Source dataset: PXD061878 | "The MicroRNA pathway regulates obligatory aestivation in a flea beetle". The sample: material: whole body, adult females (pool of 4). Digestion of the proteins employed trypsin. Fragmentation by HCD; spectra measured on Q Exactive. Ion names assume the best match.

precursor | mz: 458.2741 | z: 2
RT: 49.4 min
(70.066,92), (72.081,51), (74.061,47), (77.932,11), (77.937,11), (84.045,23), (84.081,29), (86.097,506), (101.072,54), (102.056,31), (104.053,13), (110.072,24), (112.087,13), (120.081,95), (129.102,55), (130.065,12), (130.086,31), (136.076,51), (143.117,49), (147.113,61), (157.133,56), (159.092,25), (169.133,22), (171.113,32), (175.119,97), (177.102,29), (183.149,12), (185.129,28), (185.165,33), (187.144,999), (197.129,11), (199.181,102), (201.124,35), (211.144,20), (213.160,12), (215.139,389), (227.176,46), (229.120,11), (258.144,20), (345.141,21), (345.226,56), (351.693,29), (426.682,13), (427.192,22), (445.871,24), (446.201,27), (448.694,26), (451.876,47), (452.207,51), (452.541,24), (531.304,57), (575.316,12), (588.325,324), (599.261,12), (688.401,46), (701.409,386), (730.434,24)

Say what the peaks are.
m/z 74.061: a1
m/z 86.097: imm. L/I
m/z 112.087: imm. R-NH3
m/z 143.117: int LG-CO
m/z 159.092: imm. W
m/z 171.113: int LG
m/z 175.119: y1
m/z 187.144: a2
m/z 197.129: b2-H2O
m/z 199.181: int LL-CO
m/z 215.139: b2
m/z 227.176: int LL
m/z 345.226: y3
m/z 531.304: y4
m/z 588.325: y5
m/z 701.409: y6

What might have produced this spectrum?
TLLGWGIR
Confidence in the match: very strong, 99%

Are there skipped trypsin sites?
The peptide contains none.